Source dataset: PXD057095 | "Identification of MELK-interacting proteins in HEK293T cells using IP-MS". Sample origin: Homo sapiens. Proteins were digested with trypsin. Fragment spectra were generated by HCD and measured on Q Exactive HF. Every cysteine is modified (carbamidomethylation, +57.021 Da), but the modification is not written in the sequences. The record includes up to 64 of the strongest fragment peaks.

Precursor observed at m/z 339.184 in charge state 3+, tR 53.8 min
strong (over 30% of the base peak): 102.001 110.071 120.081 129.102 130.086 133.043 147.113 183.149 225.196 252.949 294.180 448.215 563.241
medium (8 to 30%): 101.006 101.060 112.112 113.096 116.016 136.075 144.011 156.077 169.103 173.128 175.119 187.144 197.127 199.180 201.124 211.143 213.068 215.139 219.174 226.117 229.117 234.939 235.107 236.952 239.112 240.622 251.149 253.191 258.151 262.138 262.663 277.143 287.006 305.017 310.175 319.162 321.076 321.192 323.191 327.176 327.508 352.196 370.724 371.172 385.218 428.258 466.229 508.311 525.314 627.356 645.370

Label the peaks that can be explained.
147.113  y1 +K
294.180  y2 +F
508.311  y4 +TI
645.370  y5 +H
323.191  y5 2+
428.258  y7 2+ +PL
371.172  b3 +CPL
129.102  y1-H2O
130.086  y1-NH3
627.356  y5-H2O
370.724  y6-H2O 2+
133.043  a1
352.196  LHT internal
110.071  Imm-H
120.081  Imm-F

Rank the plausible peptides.
CPLHTIFK, 99%

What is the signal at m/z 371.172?
Peak m/z 371.172 -> b3: the first 3 residues (CPL), charge 1+.

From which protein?
6-phosphofructo-2-kinase/fructose-2,6-bisphosphatase 2 (PFKFB2, O60825), residues 415 to 422.

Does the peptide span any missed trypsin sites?
No.

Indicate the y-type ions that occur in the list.
y1, y2, y4, y5 and y7.